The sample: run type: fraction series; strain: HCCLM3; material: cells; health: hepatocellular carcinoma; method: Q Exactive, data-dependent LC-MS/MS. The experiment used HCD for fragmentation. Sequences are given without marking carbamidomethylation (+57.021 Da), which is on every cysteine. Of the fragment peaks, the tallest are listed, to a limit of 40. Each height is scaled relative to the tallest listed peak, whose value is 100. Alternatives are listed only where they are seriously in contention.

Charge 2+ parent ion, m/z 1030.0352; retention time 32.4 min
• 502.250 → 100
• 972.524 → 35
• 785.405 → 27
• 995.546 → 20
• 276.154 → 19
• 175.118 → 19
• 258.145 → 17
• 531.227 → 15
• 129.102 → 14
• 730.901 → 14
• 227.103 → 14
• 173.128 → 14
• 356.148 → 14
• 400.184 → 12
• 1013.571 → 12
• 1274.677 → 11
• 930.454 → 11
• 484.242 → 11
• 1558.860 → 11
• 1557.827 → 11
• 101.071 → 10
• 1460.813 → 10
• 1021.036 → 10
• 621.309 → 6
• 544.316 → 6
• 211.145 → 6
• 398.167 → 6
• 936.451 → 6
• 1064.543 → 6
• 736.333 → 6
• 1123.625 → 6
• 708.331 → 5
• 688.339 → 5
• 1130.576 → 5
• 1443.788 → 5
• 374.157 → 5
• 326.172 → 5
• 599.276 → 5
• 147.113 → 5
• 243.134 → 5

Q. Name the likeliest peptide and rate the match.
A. DPLSAN(+0.98)HSLKPLPSVPEEK (prob. 0.99)

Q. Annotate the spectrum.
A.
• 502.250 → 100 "y_4"
• 972.524 → 35 "y_18^2+"
• 785.405 → 27 "y_7"
• 995.546 → 20 "y_9"
• 276.154 → 19 "y_2"
• 175.118 → 19 "unassigned"
• 258.145 → 17 "y_2-H2O"
• 531.227 → 15 "unassigned"
• 129.102 → 14 "y_1-H2O"
• 730.901 → 14 "y_13^2+"
• 227.103 → 14 "PE internal"
• 173.128 → 14 "unassigned"
• 356.148 → 14 "PEE internal"
• 400.184 → 12 "unassigned"
• 1013.571 → 12 "unassigned"
• 1274.677 → 11 "b_12"
• 930.454 → 11 "unassigned"
• 484.242 → 11 "b_5"
• 1558.860 → 11 "unassigned"
• 1557.827 → 11 "b_15"
• 101.071 → 10 "unassigned"
• 1460.813 → 10 "y_13"
• 1021.036 → 10 "parent-H2O^2+"
• 621.309 → 6 "unassigned"
• 544.316 → 6 "unassigned"
• 211.145 → 6 "PL internal"
• 398.167 → 6 "unassigned"
• 936.451 → 6 "b_9"
• 1064.543 → 6 "b_10"
• 736.333 → 6 "b_7"
• 1123.625 → 6 "y_10"
• 708.331 → 5 "a_7"
• 688.339 → 5 "y_6"
• 1130.576 → 5 "unassigned"
• 1443.788 → 5 "y_13-NH3"
• 374.157 → 5 "unassigned"
• 326.172 → 5 "b_3"
• 599.276 → 5 "b_6"
• 147.113 → 5 "y_1"
• 243.134 → 5 "unassigned"

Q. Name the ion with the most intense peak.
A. m/z 502.250 is y_4: the last 4 residues (PEEK), charge 1+.